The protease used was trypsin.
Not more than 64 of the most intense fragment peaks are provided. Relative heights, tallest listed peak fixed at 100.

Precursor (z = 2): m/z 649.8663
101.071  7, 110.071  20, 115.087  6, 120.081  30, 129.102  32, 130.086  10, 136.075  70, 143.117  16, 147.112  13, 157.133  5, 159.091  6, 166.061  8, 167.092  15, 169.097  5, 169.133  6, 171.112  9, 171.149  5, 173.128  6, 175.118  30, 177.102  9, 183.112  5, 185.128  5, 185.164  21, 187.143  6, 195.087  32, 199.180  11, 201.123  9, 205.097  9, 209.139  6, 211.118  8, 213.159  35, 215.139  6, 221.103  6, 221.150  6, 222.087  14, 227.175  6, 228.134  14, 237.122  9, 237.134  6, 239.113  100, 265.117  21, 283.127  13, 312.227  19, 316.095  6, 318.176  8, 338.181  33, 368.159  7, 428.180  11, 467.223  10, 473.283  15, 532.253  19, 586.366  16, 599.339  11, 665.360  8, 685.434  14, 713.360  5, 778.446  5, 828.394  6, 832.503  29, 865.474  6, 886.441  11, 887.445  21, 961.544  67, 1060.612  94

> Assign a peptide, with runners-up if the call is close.
THVEFVLGQIR (confidence 99%)

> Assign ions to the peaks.
b2	239.11
y9	1060.61
y8	961.54
int(VL)	213.16
b3	338.18
y1	175.12
immonium F	120.08
y7	832.50
int(VL-CO)	185.16
immonium H	110.07
int(LG-CO)	143.12
y5	586.37
y4	473.28
y6	685.43
y10(2+)	599.34
b4	467.22
int(LG)	171.11
a2	211.12
immonium Q	101.07
int(HV)	237.13
int(HV-CO)	209.14
b2-H2O	221.10
b6	713.36

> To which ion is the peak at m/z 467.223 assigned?
The peak at m/z 467.223 is assigned to b4, which represents the first 4 residues (THVE), charge 1+.

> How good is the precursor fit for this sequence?
The m/z should be 649.8644 in theory, so the error is +2.9 ppm.